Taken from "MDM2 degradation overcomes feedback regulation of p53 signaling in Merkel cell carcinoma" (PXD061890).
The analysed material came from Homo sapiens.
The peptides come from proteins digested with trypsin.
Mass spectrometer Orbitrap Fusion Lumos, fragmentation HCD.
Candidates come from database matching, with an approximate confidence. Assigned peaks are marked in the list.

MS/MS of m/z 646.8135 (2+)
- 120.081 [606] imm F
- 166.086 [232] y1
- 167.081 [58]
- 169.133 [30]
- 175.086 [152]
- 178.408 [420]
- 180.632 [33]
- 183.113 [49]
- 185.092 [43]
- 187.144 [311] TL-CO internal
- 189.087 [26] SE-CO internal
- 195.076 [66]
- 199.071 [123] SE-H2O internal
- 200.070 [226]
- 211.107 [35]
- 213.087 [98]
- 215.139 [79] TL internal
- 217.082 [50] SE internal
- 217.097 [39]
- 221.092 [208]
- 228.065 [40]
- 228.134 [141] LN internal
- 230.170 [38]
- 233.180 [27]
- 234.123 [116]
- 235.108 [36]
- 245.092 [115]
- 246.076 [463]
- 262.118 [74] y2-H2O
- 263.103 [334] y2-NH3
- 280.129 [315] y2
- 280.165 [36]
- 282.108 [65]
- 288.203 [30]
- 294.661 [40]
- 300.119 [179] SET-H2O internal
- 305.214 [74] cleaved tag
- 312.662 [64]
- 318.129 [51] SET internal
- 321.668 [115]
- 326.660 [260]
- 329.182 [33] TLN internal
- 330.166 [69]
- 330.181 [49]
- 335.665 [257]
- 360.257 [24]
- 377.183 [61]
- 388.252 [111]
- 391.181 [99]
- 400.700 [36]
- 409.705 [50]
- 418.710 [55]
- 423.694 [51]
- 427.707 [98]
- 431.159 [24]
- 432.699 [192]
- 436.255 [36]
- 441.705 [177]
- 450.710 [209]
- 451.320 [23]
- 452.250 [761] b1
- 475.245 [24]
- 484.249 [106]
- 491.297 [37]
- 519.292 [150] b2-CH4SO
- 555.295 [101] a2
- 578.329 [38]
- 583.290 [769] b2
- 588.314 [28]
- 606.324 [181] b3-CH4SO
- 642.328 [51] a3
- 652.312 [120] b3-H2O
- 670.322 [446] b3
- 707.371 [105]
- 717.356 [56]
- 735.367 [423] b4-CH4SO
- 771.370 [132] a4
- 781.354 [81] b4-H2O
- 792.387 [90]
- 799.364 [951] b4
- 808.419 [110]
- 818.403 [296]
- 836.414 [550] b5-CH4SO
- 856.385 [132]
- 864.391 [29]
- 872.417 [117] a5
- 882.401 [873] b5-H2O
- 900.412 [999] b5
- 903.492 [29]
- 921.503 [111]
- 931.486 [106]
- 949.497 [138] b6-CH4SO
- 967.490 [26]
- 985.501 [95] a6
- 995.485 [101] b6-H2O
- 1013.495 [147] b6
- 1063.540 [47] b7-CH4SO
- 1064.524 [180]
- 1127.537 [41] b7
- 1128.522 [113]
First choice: (+304.21)-M(+15.99)MSETLNF [0.65]; or (+304.21)-MM(+15.99)SETLNF [0.35]
The doubt is over which residue is modified.
Protein: Carboxypeptidase E (CPE, P16870) | Position in protein: 469-476 | Taxon: Homo sapiens